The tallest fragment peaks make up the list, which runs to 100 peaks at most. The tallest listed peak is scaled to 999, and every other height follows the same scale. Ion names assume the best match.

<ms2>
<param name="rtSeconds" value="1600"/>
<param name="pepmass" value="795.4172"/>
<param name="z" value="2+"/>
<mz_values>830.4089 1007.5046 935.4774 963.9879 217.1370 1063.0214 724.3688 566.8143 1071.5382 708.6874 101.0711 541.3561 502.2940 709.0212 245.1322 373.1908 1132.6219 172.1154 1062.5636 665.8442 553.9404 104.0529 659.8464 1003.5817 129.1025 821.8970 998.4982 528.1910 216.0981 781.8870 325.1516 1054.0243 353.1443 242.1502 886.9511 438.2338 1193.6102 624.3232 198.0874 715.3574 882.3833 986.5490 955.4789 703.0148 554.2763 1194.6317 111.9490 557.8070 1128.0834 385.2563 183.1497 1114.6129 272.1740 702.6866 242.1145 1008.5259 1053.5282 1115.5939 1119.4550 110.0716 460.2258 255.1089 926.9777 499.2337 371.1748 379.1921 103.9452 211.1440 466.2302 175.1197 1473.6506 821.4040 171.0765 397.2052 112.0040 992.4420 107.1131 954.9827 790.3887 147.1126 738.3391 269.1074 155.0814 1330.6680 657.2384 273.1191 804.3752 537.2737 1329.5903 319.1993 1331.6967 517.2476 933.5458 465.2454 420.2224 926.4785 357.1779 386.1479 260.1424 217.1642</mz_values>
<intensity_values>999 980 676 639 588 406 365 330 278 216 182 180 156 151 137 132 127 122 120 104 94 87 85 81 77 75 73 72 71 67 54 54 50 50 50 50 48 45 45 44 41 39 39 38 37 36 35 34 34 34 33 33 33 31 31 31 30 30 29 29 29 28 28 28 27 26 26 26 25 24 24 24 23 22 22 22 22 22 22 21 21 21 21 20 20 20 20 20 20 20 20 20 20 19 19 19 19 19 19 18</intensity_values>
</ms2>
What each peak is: 147.1126 = y1 | 319.1993 = y3 | 537.2737 = y5 | 933.5458 = y9 | 1193.6102 = y11 | 1330.6680 = y12 | 665.8442 = y12^2 | 260.1424 = b2 | 397.2052 = b3 | 129.1025 = y1-H2O | 379.1921 = b3-H2O | 104.0529 = imm(M) | 110.0716 = imm(H)
Suggested sequence: MKHMEAIVLSMTAK (90%)
Modifications: none
Molecular formula: C68H120N18O19S3
Calculated monoisotopic mass: 1588.8139 Da
Share of listed intensity explained: 5%
Cleavages seen: 6 of 13
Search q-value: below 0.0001
Protein match: Signal recognition particle protein (ffh, B2UPS9)
Protein positions: 371-384
Taxon: Akkermansia muciniphila
Neutral mass: 1588.820 Da

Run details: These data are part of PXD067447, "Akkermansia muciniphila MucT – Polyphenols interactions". The analysed material came from Akkermansia muciniphila ATCC BAA-835. Sample conditions: strain: MucT (ATCC BAA-835); material: cells; medium: basal medium; treatment: vehicle control; time: 21 h. Protease: trypsin. These are HCD spectra acquired on Orbitrap Exploris 480.